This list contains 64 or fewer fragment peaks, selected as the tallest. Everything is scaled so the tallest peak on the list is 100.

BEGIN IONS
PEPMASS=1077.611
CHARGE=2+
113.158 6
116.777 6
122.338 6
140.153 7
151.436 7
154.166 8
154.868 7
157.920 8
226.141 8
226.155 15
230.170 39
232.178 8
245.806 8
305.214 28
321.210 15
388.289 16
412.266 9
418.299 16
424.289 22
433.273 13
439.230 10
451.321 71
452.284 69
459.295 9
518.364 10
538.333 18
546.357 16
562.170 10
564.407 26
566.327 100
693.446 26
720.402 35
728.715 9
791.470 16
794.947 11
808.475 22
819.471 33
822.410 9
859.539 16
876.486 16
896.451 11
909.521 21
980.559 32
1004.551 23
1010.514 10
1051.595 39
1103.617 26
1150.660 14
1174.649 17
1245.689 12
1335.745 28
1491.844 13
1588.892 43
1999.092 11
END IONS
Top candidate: [+304.2071]-FNPGVGQVAATDEIK[+304.2071] (almost certain)
PTMs: a TMTpro tag on the N-terminus and a TMTpro tag on K15
Share of listed intensity explained: 71%
Source protein: E3 ubiquitin-protein ligase UBR2 (Ubr2, Q6WKZ8)
Residues: 765-779
Taxon: Mus musculus
Measured neutral mass: 2153.207 Da
Stretches of unproven order: none
Fragment assignments: 451.321 y1, 564.407 y2, 693.446 y3, 808.475 y4, 909.521 y5, 980.559 y6, 1051.595 y7, 1150.660 y8, 1335.745 y10, 1491.844 y12, 1588.892 y13, 794.947 y13++, 452.284 b1, 566.327 b2, 720.402 b4, 819.471 b5, 876.486 b6, 1004.551 b7, 1103.617 b8, 1174.649 b9, 1245.689 b10, 424.289 a1, 538.333 a2, 791.470 a5, 439.230 int(PGVGQ), 305.214 whole tag

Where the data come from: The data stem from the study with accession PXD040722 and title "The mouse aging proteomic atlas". Sample species: Mus musculus. Sample conditions: strain: C57BL/6J; genotype: wild type; mixed in run: ages 6, 15, 24 and 30 months. Peptides were produced with trypsin as the protease. The mass spectrometer used for acquisition was Orbitrap Fusion Lumos.